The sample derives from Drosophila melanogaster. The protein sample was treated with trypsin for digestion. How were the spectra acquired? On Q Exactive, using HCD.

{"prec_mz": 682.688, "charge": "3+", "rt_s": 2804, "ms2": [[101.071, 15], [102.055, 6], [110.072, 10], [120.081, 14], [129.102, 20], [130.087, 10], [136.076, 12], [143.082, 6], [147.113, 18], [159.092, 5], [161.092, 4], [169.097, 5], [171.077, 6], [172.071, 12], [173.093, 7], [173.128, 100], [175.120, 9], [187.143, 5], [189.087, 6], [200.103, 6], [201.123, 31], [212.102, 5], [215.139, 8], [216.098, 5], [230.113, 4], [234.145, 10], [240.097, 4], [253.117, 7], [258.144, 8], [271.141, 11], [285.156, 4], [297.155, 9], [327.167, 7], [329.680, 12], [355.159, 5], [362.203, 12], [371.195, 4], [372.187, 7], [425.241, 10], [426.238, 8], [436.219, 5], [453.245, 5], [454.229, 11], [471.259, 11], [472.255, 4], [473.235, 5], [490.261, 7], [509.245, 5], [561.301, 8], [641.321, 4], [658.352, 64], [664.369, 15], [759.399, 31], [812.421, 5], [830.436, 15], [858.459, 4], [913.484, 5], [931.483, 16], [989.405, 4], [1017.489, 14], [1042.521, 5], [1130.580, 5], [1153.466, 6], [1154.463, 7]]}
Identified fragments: 147.11 = y1 +K, 362.20 = y3 +SQ, 490.26 = y4 +Q, 561.30 = y5 +A, 658.35 = y6 +P, 329.68 = y6++, 759.40 = y7 +T, 830.44 = y8 +A, 931.48 = y9 +T, 1130.58 = y11 +AQ, 201.12 = b2 +SI, 258.14 = b3 +G, 372.19 = b4 +N, 471.26 = b5 +V, 129.10 = y1-H2O, 130.09 = y1-NH3, 173.09 = y3-NH3++, 472.26 = y4-H2O, 473.24 = y4-NH3, 641.32 = y6-NH3, 371.20 = y7-H2O++, 1042.52 = y10-NH3, 355.16 = b4-NH3, 453.25 = b5-H2O, 454.23 = b5-NH3, 812.42 = b9-NH3, 173.13 = a2, 161.09 = internal TS-CO, 169.10 = internal PA, 171.08 = internal TS-H2O, 172.07 = internal GN, 187.14 = internal LT-CO, 189.09 = internal TS, 200.10 = internal AQ, 212.10 = internal QT-H2O, 215.14 = internal LT, 216.10 = internal QS, 230.11 = internal QT, 271.14 = internal GNV, 285.16 = internal IGN, 297.16 = internal PAQ, 101.07 = imm Q
Sequences that fit:
- SIGNVLTSGSAQTATPAQSQK	99%
Molecular formula: C84H144N26O33
Monoisotopic mass: 2045.0389 Da
Explained intensity: 75%
Backbone bonds with an ion: 13 of 20
Neutral mass: 2045.042 Da
Residues whose order the peaks leave open: S1-I2, L6-S10, A11-Q12, S19-Q20